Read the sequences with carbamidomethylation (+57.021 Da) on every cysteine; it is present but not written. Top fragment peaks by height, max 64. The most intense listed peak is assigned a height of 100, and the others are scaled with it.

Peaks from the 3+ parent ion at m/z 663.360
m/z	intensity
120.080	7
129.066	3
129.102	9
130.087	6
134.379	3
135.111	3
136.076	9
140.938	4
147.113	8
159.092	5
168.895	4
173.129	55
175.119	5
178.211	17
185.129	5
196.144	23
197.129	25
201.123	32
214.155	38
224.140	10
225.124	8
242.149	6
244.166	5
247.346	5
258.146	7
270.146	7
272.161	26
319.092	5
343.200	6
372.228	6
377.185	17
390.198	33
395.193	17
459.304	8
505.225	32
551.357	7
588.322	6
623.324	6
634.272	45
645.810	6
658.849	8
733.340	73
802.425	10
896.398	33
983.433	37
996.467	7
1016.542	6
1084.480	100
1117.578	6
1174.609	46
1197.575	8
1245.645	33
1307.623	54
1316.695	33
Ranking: {"TVALTSVAAGTDIDVDGVRK": "99%"}
PTMs: none
Formula: C84H146N24O31
Matched intensity: 32%
Cleavages seen: 10 of 19
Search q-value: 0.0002
Protein: Probable serine/threonine-protein kinase tsuA (LOC113497629, A0A7E5VXG7)
Taxon: Trichoplusia ni
Measured neutral mass: 1987.058 Da
Residues whose order the peaks leave open: T1-V2, T5-V7, D12-D16, G17-R19
Interpreted peaks: y1+ 147.11 | y4+ 459.30 | y9+ 1016.54 | y10+ 1117.58 | y11+ 1174.61 | y12+ 1245.65 | y12++ 623.32 | y13+ 1316.70 | y13++ 658.85 | y16++ 802.43 | b2+ 201.12 | b3+ 272.16 | y1-H2O+ 129.10 | y1-NH3+ 130.09 | a2+ 173.13 | a3+ 244.17 | int(VAA) 242.15 | int(SVA) 258.15

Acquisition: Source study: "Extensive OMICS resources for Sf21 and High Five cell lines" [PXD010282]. Organisms in this study: Spodoptera frugiperda and Trichoplusia ni. Proteins were cut into peptides with trypsin. Peaks come from MaxQuant's processed lists, in which most multiply charged fragments are given as 1+.